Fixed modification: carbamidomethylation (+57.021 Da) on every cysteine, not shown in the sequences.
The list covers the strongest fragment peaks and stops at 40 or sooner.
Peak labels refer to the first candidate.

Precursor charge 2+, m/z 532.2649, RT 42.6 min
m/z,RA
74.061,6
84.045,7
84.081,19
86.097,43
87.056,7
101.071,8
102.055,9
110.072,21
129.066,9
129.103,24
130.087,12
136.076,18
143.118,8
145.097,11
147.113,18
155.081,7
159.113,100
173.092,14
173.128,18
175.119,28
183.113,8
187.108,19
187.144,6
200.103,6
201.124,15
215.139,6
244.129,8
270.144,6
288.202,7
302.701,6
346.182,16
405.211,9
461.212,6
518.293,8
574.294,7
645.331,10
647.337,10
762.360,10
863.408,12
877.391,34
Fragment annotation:
74.061  immonium T
86.097  immonium L/I
87.056  immonium N
173.128  a2
175.119  y1
183.113  b2-18
201.124  b2
270.144  b3-18
346.182  y3
461.212  y4
574.294  y5
645.331  y6
863.408  y8
Suggested sequence: VTSMAIDGNR
How sure: 99%
Share of listed intensity explained: 31% | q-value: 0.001 | Protein match: Ras-related protein Rab-18 (rab-18, Q8MXS1) | Observed mass: 1062.515 Da
Apparently also in the isolation window: SVDDEITER (2+, m/z 532.25): b2 187.108, y3 405.211, y4 518.293, y5 647.337, y6 762.360, y7 877.391

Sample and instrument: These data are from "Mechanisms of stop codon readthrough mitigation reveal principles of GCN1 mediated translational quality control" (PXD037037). Organisms in this study: Caenorhabditis elegans and Homo sapiens. Peptides were produced with trypsin as the protease. Run on Q Exactive HF, fragmented with HCD.